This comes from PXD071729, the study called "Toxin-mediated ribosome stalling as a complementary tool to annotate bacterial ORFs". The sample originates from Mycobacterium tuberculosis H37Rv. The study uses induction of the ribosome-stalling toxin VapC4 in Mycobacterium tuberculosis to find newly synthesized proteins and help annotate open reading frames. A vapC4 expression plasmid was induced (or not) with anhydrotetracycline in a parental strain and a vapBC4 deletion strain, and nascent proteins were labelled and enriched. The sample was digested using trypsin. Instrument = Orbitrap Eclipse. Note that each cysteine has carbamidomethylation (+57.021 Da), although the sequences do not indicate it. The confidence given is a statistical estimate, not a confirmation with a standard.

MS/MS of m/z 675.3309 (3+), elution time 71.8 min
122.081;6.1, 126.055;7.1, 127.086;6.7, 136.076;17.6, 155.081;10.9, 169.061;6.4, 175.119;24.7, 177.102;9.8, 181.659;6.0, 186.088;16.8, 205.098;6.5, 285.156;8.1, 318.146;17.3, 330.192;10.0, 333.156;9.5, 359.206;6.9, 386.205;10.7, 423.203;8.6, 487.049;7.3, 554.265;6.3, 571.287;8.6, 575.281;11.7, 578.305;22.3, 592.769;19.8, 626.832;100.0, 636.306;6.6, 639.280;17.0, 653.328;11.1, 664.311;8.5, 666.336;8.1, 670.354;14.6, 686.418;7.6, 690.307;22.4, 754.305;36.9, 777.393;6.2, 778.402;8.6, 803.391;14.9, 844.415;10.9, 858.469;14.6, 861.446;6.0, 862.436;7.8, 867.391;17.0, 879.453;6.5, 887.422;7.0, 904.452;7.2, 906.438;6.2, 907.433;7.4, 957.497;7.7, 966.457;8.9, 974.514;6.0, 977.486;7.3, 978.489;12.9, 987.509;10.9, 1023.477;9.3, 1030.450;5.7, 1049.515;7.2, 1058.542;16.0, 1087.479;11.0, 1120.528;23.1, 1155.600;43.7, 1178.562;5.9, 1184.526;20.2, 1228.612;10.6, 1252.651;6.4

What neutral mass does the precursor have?
Subtract 1.00728 from the m/z and multiply the result by 3: 2022.971 Da.

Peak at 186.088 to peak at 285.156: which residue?
Measured gap 99.068 versus residue mass 99.068: a match to valine (V).

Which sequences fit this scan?
* ANVTANVVAPGYIDTDM(ox)TR - 0.99

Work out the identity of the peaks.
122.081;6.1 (unknown), 126.055;7.1 (unknown), 127.086;6.7 (unknown), 136.076;17.6 (imm. Y), 155.081;10.9 (unknown), 169.061;6.4 (b2-NH3), 175.119;24.7 (y1), 177.102;9.8 (unknown), 181.659;6.0 (unknown), 186.088;16.8 (b2), 205.098;6.5 (unknown), 285.156;8.1 (b3), 318.146;17.3 (PGY internal), 330.192;10.0 (unknown), 333.156;9.5 (unknown), 359.206;6.9 (y3-CH4SO), 386.205;10.7 (b4), 423.203;8.6 (y3), 487.049;7.3 (unknown), 554.265;6.3 (b6-NH3), 571.287;8.6 (b6), 575.281;11.7 (y5-CH4SO), 578.305;22.3 (unknown), 592.769;19.8 (y10²⁺), 626.832;100.0 (unknown), 636.306;6.6 (unknown), 639.280;17.0 (y5), 653.328;11.1 (b7-NH3), 664.311;8.5 (unknown), 666.336;8.1 (unknown), 670.354;14.6 (b7), 686.418;7.6 (unknown), 690.307;22.4 (y6-CH4SO), 754.305;36.9 (y6), 777.393;6.2 (unknown), 778.402;8.6 (unknown), 803.391;14.9 (y7-CH4SO), 844.415;10.9 (unknown), 858.469;14.6 (unknown), 861.446;6.0 (unknown), 862.436;7.8 (unknown), 867.391;17.0 (y7), 879.453;6.5 (unknown), 887.422;7.0 (unknown), 904.452;7.2 (unknown), 906.438;6.2 (unknown), 907.433;7.4 (unknown), 957.497;7.7 (unknown), 966.457;8.9 (y8-CH4SO), 974.514;6.0 (unknown), 977.486;7.3 (unknown), 978.489;12.9 (unknown), 987.509;10.9 (unknown), 1023.477;9.3 (y9-CH4SO), 1030.450;5.7 (y8), 1049.515;7.2 (unknown), 1058.542;16.0 (unknown), 1087.479;11.0 (y9), 1120.528;23.1 (y10-CH4SO), 1155.600;43.7 (unknown), 1178.562;5.9 (unknown), 1184.526;20.2 (y10), 1228.612;10.6 (unknown), 1252.651;6.4 (unknown)

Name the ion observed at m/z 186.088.
That peak, m/z 186.088, is b2: the first 2 residues (AN), charge 1+.

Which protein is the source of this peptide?
3-oxoacyl-[acyl-carrier-protein] reductase MabA (mabA, P9WGT3), residues 174 to 192.